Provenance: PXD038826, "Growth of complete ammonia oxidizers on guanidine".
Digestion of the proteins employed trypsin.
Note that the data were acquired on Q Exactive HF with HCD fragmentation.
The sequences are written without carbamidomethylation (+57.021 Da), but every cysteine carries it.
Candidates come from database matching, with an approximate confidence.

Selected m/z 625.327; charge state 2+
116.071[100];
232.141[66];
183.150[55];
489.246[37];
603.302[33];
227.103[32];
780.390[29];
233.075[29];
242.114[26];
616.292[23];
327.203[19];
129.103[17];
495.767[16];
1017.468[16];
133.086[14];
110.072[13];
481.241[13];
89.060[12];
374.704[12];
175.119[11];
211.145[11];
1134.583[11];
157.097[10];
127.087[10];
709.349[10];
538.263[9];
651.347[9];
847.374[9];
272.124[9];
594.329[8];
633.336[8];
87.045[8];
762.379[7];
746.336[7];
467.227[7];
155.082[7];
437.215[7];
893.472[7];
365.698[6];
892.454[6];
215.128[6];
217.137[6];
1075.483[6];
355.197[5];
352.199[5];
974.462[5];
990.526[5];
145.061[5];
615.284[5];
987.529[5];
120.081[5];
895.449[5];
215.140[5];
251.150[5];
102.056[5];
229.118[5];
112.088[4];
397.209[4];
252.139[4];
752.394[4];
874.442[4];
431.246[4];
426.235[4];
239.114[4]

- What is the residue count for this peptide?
  12 amino acid residues.

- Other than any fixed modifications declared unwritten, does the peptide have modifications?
  No, nothing to report.

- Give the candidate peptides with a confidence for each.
  SGPIADIHTLEP (99%)

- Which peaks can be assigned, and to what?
  imm E at 102.056 | imm H at 110.072 | y1 at 116.071 | b2 at 145.061 | y2-H2O at 227.103 | b3 at 242.114 | a4 at 327.203 | internal-IHT at 352.199 | b4 at 355.197 | internal-PIAD at 397.209 | b5 at 426.235 | internal-ADIH at 437.215 | internal-DIHT at 467.227 | internal-HTLE at 481.241 | y9-H2O++ at 495.767 | b9-H2O at 874.442 | b9 at 892.454 | y8 at 895.449 | b10-H2O at 987.529 | y9-H2O at 990.526 | b11 at 1134.583

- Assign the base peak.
  The peak at m/z 116.071 is y1: the last residue (P), charge 1+.

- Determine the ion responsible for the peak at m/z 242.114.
  The ion b3 accounts for m/z 242.114: the first 3 residues (SGP), charge 1+.